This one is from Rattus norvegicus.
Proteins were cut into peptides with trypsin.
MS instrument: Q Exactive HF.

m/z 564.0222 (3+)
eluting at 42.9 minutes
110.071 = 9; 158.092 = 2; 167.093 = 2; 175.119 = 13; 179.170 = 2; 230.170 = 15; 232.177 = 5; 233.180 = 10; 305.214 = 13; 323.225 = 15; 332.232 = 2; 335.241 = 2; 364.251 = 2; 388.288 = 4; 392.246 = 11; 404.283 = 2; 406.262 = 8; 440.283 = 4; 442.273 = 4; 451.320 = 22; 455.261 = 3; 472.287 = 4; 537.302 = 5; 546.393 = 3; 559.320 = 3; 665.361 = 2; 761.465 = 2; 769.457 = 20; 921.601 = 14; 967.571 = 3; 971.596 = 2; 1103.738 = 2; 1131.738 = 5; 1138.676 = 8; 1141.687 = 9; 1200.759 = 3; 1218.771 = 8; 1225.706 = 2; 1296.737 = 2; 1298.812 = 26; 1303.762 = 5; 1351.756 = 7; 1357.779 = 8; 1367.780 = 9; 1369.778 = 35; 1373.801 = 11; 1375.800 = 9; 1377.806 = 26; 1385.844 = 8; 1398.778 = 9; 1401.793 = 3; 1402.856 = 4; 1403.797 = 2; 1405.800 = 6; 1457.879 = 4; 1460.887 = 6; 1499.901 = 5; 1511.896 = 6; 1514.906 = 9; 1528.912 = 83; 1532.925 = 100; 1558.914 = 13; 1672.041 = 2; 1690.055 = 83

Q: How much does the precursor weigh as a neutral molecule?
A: A neutral mass of 1689.045 Da follows from (m/z − 1.00728) × 3.

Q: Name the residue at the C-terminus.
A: It is arginine (R).

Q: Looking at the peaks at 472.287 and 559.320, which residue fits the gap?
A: The observed gap, 87.033, agrees with the residue mass of serine (S), 87.032.

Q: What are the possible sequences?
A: [TMTpro]-SPK[TMTpro]PLSPSLR 99%

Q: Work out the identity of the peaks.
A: 175.12 [y1+ +R], 472.29 [y4+ +PSL], 559.32 [y5+ +S], 769.46 [y7+ +PL], 1298.81 [y9+ +PK[TMTpro]], 392.25 [b1+ +[TMTpro]-S], 921.60 [b3+ +PK[TMTpro]], 1131.74 [b5+ +PL], 1218.77 [b6+ +S], 1402.86 [b8+ +PS], 158.09 [y1-NH3+], 455.26 [y4-NH3+], 1200.76 [b6-H2O+], 364.25 [a1+], 1103.74 [a5+], 1690.06 [prec+], 305.21 [intact tag]